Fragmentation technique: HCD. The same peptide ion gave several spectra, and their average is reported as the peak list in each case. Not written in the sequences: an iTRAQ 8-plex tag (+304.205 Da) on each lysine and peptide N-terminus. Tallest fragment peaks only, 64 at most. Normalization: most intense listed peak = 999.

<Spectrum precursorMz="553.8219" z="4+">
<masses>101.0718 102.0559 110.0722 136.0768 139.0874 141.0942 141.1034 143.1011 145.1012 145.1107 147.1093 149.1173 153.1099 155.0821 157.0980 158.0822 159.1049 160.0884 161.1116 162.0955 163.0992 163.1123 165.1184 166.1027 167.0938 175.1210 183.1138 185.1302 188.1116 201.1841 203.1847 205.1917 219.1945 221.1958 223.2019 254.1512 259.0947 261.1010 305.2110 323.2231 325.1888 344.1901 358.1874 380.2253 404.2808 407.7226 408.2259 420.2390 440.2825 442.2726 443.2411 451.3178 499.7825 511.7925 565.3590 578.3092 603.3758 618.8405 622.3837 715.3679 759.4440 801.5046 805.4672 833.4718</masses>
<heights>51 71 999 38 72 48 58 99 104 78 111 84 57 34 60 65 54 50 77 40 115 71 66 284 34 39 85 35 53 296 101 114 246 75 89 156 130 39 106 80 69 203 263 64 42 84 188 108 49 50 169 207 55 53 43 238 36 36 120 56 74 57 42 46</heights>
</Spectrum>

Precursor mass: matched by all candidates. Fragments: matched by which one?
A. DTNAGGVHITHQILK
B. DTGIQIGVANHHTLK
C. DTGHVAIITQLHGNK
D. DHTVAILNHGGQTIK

The answer is DTGHVAIITQLHGNK, option C.

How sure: confident
Fragment annotation: 110.0722 H immonium, 358.1874 b4++, 578.3092 b3, 451.3178 y1, 443.2411 b6++, 622.3837 y3, 420.2390 b1, 305.2110 intact tag, 407.7226 b5++, 759.4440 y4, 380.2253 y4++, 715.3679 b4, 499.7825 b7++, 101.0718 Q immonium, 565.3590 y2